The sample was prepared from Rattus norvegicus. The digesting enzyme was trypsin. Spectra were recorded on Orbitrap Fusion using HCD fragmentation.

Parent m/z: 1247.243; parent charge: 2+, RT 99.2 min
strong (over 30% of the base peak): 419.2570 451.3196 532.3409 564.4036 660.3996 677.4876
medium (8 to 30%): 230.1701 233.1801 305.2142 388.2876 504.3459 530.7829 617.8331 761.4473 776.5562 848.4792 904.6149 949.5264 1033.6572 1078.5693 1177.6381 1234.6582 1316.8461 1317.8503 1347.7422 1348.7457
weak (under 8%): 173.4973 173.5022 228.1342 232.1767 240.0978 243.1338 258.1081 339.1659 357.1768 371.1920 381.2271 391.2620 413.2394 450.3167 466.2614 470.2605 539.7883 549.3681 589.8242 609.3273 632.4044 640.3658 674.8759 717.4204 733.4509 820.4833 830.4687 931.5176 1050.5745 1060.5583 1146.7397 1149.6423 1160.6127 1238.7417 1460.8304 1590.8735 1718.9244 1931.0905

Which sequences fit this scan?
1. [TMTpro]-NLQTSTEVGLIEQVLLK[TMTpro] | 99%

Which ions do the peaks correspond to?
y1 = 451.32, y2 = 564.40, y3 = 677.49, y4 = 776.56, y5 = 904.61, y6 = 1033.66, y7 = 1146.74, y9 = 1316.85, b1 = 419.26, b2 = 532.34, b3 = 660.40, b4 = 761.45, b5 = 848.48, b6 = 949.53, b7 = 1078.57, b8 = 1177.64, b9 = 1234.66, b10 = 1347.74, b11 = 1460.83, b5-H2O = 830.47, b6-H2O = 931.52, b7-H2O = 1060.56, b8-NH3 = 1160.61, a1 = 391.26, a2 = 504.35, a3 = 632.40, a4 = 733.45, a5 = 820.48, a7 = 1050.57, a8 = 1149.64, internal QV = 228.13, internal EQ-H2O = 240.10, internal IE = 243.13, internal EQ = 258.11, internal EQV-H2O = 339.17, internal EQV = 357.18, internal IEQ = 371.19, internal GLIE = 413.24, internal IEQV = 470.26, whole tag = 305.21, y9 M+1 = 1317.85

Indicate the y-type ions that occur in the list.
y1, y2, y3, y4, y5, y6, y7 and y9.